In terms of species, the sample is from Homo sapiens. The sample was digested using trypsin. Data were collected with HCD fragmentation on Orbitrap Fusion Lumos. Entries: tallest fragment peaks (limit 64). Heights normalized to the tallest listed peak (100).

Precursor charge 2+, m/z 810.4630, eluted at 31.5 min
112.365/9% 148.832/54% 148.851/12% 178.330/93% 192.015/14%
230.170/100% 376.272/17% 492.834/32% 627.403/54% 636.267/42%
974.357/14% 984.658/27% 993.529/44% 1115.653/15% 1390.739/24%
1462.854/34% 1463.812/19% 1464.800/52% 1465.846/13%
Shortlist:
- (+229.16)-C(+57.02)MDK(+229.16)PGPK(+229.16): 0.90
Modified residues: a TMT 6/10/11-plex tag on the N-terminus, carbamidomethylation on C1, a TMT 6/10/11-plex tag on K4 and a TMT 6/10/11-plex tag on K8
Calculated mass: 1618.9144 Da
Matched intensity: 47%
Cleavages seen: 3 of 7
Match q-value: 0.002
Protein match: Mitochondrial import inner membrane translocase subunit Tim8 A (TIMM8A, O60220)
Protein's organism: Homo sapiens
Measured neutral mass: 1618.911 Da
Order not fixed by the main ion series: C1-D3, P5-P7
Interpreted peaks:
mz,ion
230.170,tag ion
376.272,y1
492.834,y5^2+
627.403,y4
636.267,b3
984.658,y5
993.529,b4